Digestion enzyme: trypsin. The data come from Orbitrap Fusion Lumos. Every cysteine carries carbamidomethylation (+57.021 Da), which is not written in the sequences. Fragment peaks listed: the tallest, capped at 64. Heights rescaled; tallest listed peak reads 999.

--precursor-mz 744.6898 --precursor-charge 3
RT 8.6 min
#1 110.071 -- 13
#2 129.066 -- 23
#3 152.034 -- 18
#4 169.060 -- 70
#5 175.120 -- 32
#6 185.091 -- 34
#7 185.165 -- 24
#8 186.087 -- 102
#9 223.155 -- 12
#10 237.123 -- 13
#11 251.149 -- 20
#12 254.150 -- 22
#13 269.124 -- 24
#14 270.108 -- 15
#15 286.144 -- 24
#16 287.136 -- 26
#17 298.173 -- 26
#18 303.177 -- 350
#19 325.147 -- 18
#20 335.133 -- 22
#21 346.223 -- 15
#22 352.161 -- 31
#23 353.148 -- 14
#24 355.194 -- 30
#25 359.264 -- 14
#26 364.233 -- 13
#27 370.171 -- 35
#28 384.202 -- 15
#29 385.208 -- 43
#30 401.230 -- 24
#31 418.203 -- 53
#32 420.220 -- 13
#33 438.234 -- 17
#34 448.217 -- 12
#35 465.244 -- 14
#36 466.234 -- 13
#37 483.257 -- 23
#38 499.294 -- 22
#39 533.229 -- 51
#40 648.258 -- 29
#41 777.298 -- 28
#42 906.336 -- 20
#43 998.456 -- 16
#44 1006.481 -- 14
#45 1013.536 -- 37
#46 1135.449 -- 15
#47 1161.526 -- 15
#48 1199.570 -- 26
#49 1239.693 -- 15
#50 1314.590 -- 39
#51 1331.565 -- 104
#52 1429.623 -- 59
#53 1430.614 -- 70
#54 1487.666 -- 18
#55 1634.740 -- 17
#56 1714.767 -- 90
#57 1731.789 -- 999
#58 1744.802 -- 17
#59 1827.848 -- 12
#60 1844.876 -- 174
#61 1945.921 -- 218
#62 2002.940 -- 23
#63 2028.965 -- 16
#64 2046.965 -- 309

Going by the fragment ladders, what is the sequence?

The precursor is at m/z 744.6898, its charge is 3+, and its neutral mass is 2231.048 Da.

y series, reading in from the C-terminus, initial value water plus a proton (19.018):
y1 175.120: +156.102 = R
y2 303.177: +128.057 = Q
y3 418.203: +115.026 = D
y4 533.229: +115.026 = D
y5 648.258: +115.029 = D
y6 777.298: +129.040 = E
y7 906.336: +129.038 = E
y9 1135.449: +229.113 = a gap (could be Q + T, in either order)
y11 1331.565: +196.116 = a gap (could be P + V, in either order)
y12 1487.666: +156.101 = R
y13 1634.740: +147.074 = F
y14 1731.789: +97.049 = P
y15 1844.876: +113.087 = L/I
y16 1945.921: +101.045 = T
y17 2046.965: +101.044 = T
Intact peptide (MH+) less the final y ion: 185.09 = a gap (could be A + N, or G + Q, in either order)

Stepping through the b ions from the N-terminus, beginning from a proton (1.007):
b2 186.087: +185.080 = a gap (could be A + N, or G + Q, in either order)
b3 287.136: +101.049 = T

From these steps alone: [gap 185.080]TTLPFR[gap 196.116][gap 229.113]EEDDDQR. L is written for L/I.

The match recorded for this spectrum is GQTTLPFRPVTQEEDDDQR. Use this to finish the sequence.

- GQ: calculated 185.080, observed 185.080
- PV: calculated 196.121, observed 196.116
- TQ: calculated 229.106, observed 229.113
Peptide mass: 2231.045 Da (calculated).

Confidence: 99%
Fragment annotation: b2-NH3 at 169.060, y1 at 175.120, b2 at 186.087, b3-H2O at 269.124, b3-NH3 at 270.108, b3 at 287.136, internal-PVT at 298.173, y2 at 303.177, b4-H2O at 370.171, internal-PFR at 401.230, y3 at 418.203, b5-H2O at 483.257, y4 at 533.229, y5 at 648.258, y6 at 777.298, y7 at 906.336, y9 at 1135.449, y11 at 1331.565, y12 at 1487.666, y13 at 1634.740, y14-NH3 at 1714.767, y14 at 1731.789, y15-NH3 at 1827.848, y15 at 1844.876, y16 at 1945.921, y17-H2O at 2028.965, y17 at 2046.965